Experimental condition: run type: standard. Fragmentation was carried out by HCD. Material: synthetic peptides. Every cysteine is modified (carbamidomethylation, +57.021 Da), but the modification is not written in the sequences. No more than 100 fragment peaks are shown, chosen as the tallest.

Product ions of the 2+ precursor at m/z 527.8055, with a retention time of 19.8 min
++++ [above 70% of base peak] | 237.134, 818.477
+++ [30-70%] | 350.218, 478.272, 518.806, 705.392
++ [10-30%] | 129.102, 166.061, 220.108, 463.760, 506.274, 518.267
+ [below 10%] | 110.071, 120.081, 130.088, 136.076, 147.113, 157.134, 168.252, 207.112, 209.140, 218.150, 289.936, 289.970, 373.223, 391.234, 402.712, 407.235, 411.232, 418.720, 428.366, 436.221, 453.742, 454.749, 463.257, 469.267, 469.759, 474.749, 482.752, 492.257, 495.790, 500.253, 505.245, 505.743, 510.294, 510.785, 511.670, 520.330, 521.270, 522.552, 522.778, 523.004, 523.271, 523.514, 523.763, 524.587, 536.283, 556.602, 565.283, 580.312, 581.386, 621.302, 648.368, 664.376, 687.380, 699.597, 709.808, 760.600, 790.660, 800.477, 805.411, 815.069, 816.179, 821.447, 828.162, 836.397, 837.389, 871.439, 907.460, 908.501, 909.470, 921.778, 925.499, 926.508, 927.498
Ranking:
#1 VHIGEKPFK, probability 0.99
Mass error: -0.6 ppm
Bond coverage: 7 of 8
Precursor neutral mass: 1053.596 Da
Order not fixed by the main ion series: P7-F8
Marked peaks:
147.113,y1 +K
391.234,y3 +PF
648.368,y5 +EK
705.392,y6 +G
818.477,y7 +I
478.272,y8²⁺ +H
237.134,b2 +VH
350.218,b3 +I
407.235,b4 +G
536.283,b5 +E
664.376,b6 +K
908.501,b8 +PF
454.749,b8²⁺
129.102,y1-H2O
130.088,y1-NH3
373.223,y3-H2O
687.380,y6-H2O
469.267,y8-H2O²⁺
469.759,y8-NH3²⁺
518.267,b5-H2O
209.140,a2
110.071,Imm-H
120.081,Imm-F